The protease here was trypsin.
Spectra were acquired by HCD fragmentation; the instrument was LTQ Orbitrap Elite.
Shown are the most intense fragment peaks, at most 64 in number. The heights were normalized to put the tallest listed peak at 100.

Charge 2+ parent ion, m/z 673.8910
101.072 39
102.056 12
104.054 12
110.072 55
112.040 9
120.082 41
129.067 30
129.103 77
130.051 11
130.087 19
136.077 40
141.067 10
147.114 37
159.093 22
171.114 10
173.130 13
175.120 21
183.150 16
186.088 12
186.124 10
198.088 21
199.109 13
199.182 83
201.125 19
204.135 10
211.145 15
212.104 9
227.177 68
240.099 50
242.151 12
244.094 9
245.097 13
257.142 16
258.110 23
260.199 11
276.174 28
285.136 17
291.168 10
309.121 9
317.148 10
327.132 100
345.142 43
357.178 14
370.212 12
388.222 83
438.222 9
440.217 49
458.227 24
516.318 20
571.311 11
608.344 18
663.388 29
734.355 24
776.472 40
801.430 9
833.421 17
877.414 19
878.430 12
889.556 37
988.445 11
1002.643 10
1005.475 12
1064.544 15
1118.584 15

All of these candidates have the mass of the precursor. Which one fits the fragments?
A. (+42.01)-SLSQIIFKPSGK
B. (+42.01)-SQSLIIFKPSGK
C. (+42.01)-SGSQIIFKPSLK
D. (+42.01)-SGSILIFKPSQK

Choose B, (+42.01)-SQSLIIFKPSGK.

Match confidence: secure, 99%
Fragment annotation:
ion	m/z
Q immonium	101.072
a1	102.056
F immonium	120.082
y1-H2O	129.103
b1	130.051
y1-NH3	130.087
y1	147.114
SL-CO internal	173.130
y2-H2O	186.124
LI-CO internal	199.182
SL internal	201.125
y2	204.135
LI internal	227.177
b2-H2O	240.099
b2	258.110
FK internal	276.174
y3	291.168
a3	317.148
b3-H2O	327.132
b3	345.142
y4-H2O	370.212
y4	388.222
b4-H2O	440.217
b4	458.227
y5	516.318
b5	571.311
y6	663.388
y7	776.472
y8	889.556
y9	1002.643